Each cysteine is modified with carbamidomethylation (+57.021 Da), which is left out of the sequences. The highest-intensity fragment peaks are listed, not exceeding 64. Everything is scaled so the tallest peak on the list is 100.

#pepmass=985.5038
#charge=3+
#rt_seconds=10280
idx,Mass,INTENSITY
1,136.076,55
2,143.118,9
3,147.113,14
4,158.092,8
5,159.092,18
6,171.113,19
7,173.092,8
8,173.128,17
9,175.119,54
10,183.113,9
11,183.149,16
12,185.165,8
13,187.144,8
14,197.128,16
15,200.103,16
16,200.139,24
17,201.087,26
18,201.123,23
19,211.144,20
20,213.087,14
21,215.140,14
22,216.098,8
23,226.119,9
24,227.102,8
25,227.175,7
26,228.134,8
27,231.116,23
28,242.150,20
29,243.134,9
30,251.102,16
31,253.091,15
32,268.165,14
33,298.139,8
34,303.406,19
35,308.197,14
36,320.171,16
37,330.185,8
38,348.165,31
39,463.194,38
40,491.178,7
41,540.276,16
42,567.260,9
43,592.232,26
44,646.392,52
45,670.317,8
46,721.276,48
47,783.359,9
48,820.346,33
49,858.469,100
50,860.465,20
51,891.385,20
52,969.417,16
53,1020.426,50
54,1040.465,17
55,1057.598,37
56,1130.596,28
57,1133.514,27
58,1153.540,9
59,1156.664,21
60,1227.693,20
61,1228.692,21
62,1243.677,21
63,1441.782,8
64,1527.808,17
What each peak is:
m/z 175.119: y1
m/z 540.276: y4
m/z 783.359: y6
m/z 969.417: y8
m/z 1040.465: y9
m/z 1153.540: y10
m/z 158.092: y1-NH3
m/z 320.171: y2-H2O
m/z 491.178: b4-H2O
m/z 251.102: a2
m/z 136.076: imm Y
Candidates, best first:
#1 DYTEIDSIPPLPLYALLAADQDTTYR - low
Neutral mass: 2953.490 Da

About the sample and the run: Sample species: Felis catus. Experimental condition: material: brain tissue; health: healthy. Cleavage enzyme: trypsin. MS2 spectra: HCD, acquired on Q Exactive HF.